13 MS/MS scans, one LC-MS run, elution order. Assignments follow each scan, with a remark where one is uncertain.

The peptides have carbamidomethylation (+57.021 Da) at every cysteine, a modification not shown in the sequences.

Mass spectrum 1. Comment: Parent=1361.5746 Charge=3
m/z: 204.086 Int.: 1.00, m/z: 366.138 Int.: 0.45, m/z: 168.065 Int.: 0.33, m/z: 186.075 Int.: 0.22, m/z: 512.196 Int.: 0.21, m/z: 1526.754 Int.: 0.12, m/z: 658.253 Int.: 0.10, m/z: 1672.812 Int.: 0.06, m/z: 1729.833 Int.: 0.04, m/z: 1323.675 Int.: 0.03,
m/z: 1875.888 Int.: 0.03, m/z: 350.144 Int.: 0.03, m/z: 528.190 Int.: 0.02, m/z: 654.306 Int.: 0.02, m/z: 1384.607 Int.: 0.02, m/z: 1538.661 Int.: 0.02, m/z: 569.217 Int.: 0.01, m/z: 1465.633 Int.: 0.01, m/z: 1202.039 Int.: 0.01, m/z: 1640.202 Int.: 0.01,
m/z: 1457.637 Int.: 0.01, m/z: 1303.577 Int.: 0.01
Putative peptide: unidentified

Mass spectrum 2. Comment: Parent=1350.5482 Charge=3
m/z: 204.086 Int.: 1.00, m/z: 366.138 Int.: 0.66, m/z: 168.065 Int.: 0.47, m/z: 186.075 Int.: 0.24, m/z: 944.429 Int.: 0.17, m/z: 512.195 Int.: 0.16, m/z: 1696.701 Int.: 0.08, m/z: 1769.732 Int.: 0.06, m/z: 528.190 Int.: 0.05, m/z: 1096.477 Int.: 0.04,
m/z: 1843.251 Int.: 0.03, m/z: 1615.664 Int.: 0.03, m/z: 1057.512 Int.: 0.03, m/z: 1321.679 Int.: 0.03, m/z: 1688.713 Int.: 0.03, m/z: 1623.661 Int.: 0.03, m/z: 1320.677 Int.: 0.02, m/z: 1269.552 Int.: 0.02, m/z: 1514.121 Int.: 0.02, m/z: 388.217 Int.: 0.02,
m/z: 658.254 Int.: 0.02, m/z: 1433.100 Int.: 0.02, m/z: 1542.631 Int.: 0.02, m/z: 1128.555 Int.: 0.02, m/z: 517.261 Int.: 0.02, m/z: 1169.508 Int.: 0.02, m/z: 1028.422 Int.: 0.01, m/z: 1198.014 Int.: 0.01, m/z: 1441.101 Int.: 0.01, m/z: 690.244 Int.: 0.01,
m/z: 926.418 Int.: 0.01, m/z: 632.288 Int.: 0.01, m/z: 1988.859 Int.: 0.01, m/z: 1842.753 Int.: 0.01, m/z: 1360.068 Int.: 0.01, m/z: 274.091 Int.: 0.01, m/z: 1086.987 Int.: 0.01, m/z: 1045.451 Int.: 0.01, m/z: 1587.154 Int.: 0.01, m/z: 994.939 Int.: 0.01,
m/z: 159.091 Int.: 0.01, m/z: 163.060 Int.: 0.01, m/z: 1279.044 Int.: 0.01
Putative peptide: WNNTGCQALPSQDEGPSK carrying about 2061 Da of N-glycan of unsettled composition (very likely)
Peak labels: 388.217 = y4, 517.261 = y5, 632.288 = y6, 944.429 = y9, 1057.512 = y10, 1128.555 = y11, 1045.451 = b9, 1842.753 = b17, 926.418 = y9-H2O, 1028.422 = b9-NH3, 168.065 = HexNAc-2H2O oxonium, 186.075 = HexNAc-H2O oxonium, 204.086 = HexNAc oxonium, 366.138 = HexHexNAc oxonium, 512.195 = HexHexNAcFuc oxonium, 528.190 = Hex2HexNAc oxonium, 994.939 = Y0^2+, 1096.477 = Y1^2+, 1169.508 = Y1+Fuc^2+, 1198.014 = Y2^2+, 1279.044 = Y3^2+, 1360.068 = Y4^2+, 1441.101 = Y5^2+, 1988.859 = Y0, 159.091 = immonium W

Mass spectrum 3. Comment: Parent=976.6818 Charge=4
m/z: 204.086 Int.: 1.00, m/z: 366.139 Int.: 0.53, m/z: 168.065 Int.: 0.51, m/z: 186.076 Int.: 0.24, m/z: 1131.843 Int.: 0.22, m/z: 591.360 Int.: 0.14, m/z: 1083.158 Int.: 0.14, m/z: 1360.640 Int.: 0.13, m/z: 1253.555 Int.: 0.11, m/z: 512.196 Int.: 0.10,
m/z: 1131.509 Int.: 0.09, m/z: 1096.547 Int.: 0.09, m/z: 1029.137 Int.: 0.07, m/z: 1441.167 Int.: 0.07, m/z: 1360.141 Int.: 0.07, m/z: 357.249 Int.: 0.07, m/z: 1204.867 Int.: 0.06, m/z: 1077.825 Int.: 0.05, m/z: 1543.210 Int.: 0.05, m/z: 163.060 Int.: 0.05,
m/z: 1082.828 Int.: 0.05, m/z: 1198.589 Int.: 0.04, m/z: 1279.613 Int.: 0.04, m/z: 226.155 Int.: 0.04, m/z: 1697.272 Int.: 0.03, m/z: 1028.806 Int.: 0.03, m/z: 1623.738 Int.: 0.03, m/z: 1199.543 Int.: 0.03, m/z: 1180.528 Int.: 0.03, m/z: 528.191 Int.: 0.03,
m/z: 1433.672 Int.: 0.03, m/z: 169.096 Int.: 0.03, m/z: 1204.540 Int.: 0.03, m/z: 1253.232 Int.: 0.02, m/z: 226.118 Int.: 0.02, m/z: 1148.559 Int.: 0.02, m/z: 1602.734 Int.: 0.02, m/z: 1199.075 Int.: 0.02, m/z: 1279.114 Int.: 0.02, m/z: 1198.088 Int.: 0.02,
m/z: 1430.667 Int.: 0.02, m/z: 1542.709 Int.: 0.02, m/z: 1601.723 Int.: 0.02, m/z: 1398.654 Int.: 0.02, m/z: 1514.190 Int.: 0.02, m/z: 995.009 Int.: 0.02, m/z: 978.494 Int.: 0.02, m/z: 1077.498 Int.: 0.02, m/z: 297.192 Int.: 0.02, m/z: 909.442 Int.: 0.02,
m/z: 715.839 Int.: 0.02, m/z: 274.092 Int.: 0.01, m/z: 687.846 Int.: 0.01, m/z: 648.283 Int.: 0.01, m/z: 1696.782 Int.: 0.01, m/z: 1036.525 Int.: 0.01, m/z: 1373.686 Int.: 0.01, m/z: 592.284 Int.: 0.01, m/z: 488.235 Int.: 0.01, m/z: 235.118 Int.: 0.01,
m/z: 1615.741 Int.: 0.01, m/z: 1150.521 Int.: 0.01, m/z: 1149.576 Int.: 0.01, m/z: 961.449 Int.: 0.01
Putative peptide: APKPVEMVENSTDPHPIK carrying about 1915 Da of N-glycan of unsettled composition (very likely)
Peak labels: 357.249 = y3, 591.360 = y5, 169.096 = b2, 297.192 = b3, 1398.654 = b13, 1615.741 = b15-NH3, 168.065 = HexNAc-2H2O oxonium, 186.076 = HexNAc-H2O oxonium, 204.086 = HexNAc oxonium, 366.139 = HexHexNAc oxonium, 512.196 = HexHexNAcFuc oxonium, 528.191 = Hex2HexNAc oxonium, 995.009 = Y0^2+, 1096.547 = Y1^2+, 1198.088 = Y2^2+, 1279.114 = Y3^2+, 1360.141 = Y4^2+, 1441.167 = Y5^2+, 226.155 = int. PK, 235.118 = int. PH, 1198.589 = Y2^2+ isotope, 1279.613 = Y3^2+ isotope, 1360.640 = Y4^2+ isotope

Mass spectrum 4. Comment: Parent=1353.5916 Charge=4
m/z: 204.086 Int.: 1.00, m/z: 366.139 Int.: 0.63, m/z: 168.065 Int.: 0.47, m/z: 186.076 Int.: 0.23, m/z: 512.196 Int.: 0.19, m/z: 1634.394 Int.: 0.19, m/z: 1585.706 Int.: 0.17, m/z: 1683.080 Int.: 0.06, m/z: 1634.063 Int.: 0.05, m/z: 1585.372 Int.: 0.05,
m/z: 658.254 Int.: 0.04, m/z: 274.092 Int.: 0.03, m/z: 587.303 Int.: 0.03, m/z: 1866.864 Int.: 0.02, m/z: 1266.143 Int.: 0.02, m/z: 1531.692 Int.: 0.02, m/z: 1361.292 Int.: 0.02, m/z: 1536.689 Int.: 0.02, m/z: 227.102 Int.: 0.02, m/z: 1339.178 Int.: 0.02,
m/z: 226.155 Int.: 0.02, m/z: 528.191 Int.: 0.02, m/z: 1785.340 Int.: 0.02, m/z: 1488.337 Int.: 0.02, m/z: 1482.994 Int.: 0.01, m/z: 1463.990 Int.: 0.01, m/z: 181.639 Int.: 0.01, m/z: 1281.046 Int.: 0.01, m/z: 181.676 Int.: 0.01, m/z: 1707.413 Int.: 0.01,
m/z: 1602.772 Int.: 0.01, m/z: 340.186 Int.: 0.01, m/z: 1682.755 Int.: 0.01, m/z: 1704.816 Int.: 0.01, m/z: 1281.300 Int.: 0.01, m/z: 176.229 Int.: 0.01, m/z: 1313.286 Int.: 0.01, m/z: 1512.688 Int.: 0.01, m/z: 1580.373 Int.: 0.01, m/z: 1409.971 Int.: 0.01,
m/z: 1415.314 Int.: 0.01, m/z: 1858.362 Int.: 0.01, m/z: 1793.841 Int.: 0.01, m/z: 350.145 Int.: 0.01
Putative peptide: unassigned

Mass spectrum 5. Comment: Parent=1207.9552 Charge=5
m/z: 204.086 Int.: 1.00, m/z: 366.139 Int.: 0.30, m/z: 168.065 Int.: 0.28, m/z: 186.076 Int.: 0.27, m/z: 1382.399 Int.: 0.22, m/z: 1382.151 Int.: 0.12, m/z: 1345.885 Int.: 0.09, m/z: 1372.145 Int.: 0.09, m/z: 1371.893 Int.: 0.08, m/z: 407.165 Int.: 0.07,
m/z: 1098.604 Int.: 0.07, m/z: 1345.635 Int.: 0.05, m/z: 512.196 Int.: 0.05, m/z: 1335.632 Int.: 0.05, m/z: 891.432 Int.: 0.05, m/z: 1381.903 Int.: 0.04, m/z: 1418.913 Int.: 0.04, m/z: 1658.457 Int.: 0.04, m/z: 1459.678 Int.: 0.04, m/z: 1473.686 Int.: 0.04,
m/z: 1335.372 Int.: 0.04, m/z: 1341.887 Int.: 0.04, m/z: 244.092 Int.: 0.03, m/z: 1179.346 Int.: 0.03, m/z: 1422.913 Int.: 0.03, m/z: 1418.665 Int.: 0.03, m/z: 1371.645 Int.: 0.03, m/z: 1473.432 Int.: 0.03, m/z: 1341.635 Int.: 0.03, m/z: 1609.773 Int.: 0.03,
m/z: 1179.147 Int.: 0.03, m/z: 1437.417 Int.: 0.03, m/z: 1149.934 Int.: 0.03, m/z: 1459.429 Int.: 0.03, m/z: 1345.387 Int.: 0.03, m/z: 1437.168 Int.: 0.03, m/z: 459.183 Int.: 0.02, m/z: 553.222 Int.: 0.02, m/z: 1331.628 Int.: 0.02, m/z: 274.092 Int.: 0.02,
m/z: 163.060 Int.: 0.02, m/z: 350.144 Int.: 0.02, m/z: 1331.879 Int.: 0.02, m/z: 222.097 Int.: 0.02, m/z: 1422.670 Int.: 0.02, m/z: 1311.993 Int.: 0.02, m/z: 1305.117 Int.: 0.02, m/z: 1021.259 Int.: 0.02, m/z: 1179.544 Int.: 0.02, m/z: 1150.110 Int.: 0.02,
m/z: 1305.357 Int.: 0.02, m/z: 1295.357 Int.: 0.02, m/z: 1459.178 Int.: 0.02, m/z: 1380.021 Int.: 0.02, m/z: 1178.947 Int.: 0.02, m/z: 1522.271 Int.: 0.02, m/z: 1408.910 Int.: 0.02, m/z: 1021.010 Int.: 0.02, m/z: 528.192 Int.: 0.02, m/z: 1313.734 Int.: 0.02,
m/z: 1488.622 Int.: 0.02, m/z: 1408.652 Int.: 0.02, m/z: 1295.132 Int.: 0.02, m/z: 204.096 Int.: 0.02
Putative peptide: unassigned

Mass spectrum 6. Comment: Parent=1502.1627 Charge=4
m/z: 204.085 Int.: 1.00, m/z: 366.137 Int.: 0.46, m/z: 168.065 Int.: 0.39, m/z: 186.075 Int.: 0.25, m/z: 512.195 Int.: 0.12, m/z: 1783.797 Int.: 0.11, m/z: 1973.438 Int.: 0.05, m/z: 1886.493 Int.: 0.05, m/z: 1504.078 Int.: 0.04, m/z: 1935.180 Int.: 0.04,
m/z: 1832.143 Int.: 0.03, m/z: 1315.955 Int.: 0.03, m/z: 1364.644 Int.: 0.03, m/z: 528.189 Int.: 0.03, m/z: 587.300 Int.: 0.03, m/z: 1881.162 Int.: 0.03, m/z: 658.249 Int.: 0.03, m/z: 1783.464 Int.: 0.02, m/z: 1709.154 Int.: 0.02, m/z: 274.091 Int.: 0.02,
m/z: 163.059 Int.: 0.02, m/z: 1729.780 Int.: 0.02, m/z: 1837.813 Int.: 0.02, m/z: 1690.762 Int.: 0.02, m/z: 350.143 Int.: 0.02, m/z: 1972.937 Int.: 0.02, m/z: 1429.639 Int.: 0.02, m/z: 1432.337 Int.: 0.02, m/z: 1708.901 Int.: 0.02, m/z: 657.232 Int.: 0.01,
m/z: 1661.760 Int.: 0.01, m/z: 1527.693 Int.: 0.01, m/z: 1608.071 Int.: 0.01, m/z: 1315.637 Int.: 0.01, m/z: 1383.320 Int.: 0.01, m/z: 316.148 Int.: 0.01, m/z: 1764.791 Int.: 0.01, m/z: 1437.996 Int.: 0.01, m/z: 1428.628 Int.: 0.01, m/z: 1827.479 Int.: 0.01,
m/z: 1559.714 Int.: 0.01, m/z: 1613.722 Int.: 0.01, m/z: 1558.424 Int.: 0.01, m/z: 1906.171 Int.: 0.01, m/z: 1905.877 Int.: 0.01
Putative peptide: none found

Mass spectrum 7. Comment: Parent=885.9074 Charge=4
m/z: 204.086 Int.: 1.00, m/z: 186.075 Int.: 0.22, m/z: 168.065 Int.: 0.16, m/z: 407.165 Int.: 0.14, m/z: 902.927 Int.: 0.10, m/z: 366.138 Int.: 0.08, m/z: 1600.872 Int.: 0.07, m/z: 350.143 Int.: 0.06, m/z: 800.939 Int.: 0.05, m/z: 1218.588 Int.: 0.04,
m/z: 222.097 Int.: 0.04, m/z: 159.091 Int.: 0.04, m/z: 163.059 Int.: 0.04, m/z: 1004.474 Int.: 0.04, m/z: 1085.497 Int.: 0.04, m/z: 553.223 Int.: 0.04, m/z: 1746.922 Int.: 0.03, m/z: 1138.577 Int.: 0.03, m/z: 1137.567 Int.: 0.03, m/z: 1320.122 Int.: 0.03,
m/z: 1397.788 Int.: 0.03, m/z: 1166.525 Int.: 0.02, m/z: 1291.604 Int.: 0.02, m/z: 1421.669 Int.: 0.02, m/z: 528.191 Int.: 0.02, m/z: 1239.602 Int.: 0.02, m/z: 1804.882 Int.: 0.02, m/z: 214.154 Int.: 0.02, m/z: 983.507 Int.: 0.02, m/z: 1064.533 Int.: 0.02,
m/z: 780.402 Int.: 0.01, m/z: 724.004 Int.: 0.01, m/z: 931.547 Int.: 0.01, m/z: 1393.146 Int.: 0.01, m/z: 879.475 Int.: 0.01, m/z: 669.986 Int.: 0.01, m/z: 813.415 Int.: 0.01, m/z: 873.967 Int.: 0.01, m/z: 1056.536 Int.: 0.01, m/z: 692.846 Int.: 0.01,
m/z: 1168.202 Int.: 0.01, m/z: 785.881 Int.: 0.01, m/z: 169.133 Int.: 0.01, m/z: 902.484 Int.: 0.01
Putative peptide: no reliable match

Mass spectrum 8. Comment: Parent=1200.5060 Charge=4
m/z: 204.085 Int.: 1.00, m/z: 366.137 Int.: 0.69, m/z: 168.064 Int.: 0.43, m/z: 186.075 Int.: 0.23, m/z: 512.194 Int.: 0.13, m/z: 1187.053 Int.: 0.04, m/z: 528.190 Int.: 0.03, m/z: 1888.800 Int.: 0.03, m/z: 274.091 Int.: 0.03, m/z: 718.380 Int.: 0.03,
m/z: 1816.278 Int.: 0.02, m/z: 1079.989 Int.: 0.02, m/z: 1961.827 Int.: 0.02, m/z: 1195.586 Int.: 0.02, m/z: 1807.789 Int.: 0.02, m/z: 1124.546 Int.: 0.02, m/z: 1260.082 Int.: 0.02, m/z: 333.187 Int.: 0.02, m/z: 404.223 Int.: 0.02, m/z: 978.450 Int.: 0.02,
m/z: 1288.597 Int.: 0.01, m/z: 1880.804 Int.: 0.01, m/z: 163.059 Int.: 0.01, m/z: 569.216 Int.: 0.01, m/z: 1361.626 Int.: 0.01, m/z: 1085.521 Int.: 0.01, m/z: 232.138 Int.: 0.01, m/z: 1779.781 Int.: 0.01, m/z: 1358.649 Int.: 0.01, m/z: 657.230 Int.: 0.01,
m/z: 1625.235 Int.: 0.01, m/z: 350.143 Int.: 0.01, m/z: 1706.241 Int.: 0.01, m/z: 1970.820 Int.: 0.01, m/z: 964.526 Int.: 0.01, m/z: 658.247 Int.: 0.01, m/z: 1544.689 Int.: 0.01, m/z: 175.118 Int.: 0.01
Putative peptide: ITPNNNGTYACFVSNLATGR carrying about 2629 Da of N-glycan of unsettled composition (very likely)
Peak labels: 175.118 = y1, 232.138 = y2, 333.187 = y3, 404.223 = y4, 718.380 = y7, 964.526 = y9, 1124.546 = y10, 1195.586 = y11, 1358.649 = y12, 978.450 = y18^2+, 168.064 = HexNAc-2H2O oxonium, 186.075 = HexNAc-H2O oxonium, 204.085 = HexNAc oxonium, 366.137 = HexHexNAc oxonium, 512.194 = HexHexNAcFuc oxonium, 528.190 = Hex2HexNAc oxonium, 1085.521 = Y0^2+, 1187.053 = Y1^2+, 1260.082 = Y1+Fuc^2+, 1288.597 = Y2^2+, 1361.626 = Y2+Fuc^2+

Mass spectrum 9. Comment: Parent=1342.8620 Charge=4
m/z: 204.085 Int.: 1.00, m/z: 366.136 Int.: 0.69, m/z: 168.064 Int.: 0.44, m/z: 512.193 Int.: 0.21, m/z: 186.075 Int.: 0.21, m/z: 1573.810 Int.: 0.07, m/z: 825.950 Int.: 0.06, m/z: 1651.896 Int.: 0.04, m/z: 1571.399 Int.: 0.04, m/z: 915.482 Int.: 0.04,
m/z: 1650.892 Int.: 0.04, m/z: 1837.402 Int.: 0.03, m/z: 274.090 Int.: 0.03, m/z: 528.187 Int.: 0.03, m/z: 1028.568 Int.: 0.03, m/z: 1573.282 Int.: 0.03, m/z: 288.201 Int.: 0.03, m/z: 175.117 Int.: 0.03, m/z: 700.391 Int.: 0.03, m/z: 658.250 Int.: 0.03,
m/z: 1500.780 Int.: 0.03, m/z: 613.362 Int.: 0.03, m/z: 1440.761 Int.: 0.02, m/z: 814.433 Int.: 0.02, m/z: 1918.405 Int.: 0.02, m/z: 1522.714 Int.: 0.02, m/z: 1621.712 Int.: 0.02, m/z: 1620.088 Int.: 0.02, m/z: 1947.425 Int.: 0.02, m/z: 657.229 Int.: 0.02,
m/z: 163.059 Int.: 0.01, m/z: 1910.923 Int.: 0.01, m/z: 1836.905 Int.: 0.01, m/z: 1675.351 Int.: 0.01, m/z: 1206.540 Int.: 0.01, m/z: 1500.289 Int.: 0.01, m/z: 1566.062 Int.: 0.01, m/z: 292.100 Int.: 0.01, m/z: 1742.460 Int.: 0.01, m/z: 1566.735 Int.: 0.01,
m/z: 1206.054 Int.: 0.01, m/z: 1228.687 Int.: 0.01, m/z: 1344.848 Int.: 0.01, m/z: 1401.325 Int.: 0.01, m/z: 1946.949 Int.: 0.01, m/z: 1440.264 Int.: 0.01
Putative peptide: none found

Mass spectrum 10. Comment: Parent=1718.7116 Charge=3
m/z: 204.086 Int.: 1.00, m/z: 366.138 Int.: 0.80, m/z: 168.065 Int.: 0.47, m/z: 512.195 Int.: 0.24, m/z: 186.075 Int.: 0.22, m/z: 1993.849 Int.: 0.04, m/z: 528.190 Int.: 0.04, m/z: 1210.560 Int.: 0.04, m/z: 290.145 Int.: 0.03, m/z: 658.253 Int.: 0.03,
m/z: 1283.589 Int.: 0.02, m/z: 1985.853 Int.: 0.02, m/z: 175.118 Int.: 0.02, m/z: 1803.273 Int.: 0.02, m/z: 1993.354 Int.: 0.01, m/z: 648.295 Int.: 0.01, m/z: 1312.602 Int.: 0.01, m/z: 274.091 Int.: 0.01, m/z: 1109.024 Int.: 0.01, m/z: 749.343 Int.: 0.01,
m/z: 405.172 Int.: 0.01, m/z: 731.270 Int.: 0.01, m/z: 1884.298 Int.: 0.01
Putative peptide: SLGSGGSVSQLFSNFTGSVDDR carrying about 2936 Da of N-glycan of unsettled composition, taking the precursor as the M+1 isotope peak (very likely)
Peak labels: 175.118 = y1, 290.145 = y2, 405.172 = y3, 648.295 = y6, 749.343 = y7, 168.065 = HexNAc-2H2O oxonium, 186.075 = HexNAc-H2O oxonium, 204.086 = HexNAc oxonium, 274.091 = NeuAc-H2O oxonium, 366.138 = HexHexNAc oxonium, 512.195 = HexHexNAcFuc oxonium, 528.190 = Hex2HexNAc oxonium, 1109.024 = Y0^2+, 1210.560 = Y1^2+, 1283.589 = Y1+Fuc^2+

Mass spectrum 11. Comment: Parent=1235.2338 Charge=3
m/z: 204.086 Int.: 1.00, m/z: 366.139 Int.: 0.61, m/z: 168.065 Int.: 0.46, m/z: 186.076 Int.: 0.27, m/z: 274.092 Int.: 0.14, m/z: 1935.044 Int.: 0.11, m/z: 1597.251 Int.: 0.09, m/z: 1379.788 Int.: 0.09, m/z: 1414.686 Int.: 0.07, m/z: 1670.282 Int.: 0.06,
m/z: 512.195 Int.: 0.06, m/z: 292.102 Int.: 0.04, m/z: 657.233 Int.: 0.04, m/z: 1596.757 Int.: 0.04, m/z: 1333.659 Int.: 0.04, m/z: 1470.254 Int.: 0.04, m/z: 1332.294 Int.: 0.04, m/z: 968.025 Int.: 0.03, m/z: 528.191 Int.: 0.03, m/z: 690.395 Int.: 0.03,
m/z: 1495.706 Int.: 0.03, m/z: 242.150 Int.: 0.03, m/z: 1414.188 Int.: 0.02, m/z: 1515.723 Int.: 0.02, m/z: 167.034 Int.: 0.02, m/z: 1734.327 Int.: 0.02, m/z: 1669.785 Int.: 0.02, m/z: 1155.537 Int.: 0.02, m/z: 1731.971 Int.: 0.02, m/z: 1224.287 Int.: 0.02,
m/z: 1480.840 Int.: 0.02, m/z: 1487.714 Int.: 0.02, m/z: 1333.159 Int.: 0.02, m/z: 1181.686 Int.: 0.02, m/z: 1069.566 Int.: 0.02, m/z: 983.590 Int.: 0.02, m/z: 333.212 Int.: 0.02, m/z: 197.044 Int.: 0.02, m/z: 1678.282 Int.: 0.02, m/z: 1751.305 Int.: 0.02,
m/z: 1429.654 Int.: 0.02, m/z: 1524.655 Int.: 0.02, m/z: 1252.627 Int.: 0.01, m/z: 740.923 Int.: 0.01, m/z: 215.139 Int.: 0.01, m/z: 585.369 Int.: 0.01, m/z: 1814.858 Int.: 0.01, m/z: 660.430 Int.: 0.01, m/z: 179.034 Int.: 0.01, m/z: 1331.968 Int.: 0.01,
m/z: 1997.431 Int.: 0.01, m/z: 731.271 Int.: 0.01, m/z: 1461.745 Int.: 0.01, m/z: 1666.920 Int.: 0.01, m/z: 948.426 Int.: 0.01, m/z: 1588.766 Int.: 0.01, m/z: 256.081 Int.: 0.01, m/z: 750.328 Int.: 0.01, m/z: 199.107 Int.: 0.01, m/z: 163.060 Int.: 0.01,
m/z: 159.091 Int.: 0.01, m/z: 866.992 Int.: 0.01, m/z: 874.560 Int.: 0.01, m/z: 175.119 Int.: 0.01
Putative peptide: LQLSNGNMTLTLLSVK with an N-glycan of about 1972 Da, composition not settled (very likely)
Peak labels: 333.212 = y3, 660.430 = y6, 874.560 = y8, 242.150 = b2, 215.139 = y4-NH3^2+, 168.065 = HexNAc-2H2O oxonium, 186.076 = HexNAc-H2O oxonium, 204.086 = HexNAc oxonium, 366.139 = HexHexNAc oxonium, 512.195 = HexHexNAcFuc oxonium, 528.191 = Hex2HexNAc oxonium, 968.025 = Y1^2+, 1069.566 = Y2^2+, 1731.971 = Y0, 1935.044 = Y1

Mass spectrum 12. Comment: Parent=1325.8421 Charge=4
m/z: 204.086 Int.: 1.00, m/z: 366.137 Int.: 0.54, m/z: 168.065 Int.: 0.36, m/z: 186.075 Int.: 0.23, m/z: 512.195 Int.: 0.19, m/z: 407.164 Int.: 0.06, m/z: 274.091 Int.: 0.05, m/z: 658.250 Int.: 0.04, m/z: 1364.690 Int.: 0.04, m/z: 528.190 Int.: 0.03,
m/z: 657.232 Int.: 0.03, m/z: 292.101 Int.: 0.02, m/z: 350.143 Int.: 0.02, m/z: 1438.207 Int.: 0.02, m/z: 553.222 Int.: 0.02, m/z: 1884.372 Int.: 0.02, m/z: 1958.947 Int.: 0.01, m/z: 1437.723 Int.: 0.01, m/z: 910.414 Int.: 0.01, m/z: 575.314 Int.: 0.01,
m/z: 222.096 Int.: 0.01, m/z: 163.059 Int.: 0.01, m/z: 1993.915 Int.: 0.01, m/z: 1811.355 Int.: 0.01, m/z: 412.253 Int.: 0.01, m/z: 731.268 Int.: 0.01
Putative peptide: no reliable match

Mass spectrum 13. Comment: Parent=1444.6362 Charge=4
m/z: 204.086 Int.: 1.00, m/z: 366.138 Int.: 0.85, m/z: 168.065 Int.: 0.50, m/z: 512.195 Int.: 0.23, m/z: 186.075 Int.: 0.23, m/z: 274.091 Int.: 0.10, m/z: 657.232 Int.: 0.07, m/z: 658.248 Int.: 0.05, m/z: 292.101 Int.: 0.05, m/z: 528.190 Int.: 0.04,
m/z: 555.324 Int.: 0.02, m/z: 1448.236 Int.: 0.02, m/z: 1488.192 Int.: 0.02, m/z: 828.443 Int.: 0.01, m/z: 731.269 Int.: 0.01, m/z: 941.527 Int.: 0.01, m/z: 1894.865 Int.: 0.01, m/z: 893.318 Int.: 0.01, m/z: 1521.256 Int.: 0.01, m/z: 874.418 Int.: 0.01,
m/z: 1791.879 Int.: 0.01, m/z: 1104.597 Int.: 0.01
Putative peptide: no reliable match

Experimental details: The sample was digested using trypsin. Fragmentation mode: HCD.